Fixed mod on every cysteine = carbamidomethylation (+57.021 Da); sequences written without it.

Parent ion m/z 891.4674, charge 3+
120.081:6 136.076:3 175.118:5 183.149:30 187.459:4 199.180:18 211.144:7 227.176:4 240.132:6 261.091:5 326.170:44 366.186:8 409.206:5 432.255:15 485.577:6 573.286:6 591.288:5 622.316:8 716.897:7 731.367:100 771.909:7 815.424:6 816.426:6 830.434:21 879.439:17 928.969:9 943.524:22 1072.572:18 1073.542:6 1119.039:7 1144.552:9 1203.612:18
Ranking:
#1 LLPLDTYVESPAAVMELVPSDKER	very likely, 90%
Modifications: none | Error: +0.9 ppm | Matched intensity: 80% | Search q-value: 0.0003 | Residues whose order the peaks leave open: P3-Y7, E9-V14, P19-D21, K22-E23
Marked peaks: 175.12 y1; 432.26 y3; 731.37 y6; 366.19 y6^2+; 830.43 y7; 943.52 y8; 1072.57 y9; 1203.61 y10; 879.44 y16^2+; 928.97 y17^2+; 227.18 b2; 199.18 a2; 183.15 LP-CO internal; 211.14 LP internal; 240.13 PAA internal; 261.09 ME internal; 326.17 PLD internal; 136.08 immonium Y

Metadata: This one is from Homo sapiens. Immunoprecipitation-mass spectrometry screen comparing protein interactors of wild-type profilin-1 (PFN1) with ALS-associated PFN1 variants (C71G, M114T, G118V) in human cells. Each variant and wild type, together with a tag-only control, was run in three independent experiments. Digested with trypsin. For these measurements the instrument was Q Exactive and fragmentation was done by HCD.